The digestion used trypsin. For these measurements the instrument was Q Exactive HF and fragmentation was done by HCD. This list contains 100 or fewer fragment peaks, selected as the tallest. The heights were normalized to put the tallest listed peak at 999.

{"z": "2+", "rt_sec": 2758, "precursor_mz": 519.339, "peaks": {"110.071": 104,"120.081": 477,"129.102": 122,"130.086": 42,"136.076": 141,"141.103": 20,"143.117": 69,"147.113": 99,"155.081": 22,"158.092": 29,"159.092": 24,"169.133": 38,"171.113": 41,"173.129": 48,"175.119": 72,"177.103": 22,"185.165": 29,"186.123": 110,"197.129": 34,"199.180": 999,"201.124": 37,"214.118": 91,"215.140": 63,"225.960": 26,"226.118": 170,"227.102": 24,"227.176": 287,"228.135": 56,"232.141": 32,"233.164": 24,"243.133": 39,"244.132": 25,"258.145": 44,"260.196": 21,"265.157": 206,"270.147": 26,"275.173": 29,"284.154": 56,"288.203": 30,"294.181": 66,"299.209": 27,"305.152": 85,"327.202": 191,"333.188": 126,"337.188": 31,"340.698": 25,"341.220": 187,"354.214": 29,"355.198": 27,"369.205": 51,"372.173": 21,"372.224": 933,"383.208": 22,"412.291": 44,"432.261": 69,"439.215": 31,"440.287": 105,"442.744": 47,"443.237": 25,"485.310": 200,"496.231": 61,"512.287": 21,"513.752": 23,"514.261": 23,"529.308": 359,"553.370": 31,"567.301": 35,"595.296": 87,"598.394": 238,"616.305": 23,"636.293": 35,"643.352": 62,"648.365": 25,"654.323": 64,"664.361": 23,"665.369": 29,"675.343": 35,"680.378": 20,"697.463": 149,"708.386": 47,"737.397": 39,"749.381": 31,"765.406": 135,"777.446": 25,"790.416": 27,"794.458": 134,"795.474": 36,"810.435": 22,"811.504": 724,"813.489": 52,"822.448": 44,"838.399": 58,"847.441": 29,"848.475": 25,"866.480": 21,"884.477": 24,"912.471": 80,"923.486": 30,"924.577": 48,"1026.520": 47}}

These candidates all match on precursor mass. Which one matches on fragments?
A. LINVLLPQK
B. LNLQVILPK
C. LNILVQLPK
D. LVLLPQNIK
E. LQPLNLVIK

A. Ion matches (b and y): 12 for A, 5 for B, 7 for C, 3 for D and 3 for E.

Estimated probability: 99%
Peak identities: y1-H2O = 129.102; y1-NH3 = 130.086; y1 = 147.113; internal NV-CO = 186.123; a2 = 199.180; internal NV = 214.118; internal PQ = 226.118; b2 = 227.176; internal IN = 228.135; y2-NH3 = 258.145; y2 = 275.173; internal INV = 327.202; b3 = 341.220; y3-H2O = 354.214; y3-NH3 = 355.198; y3 = 372.224; a4 = 412.291; b4 = 440.287; y4 = 485.310; b5 = 553.370; y5 = 598.394; y6 = 697.463; y7 = 811.504; y8 = 924.577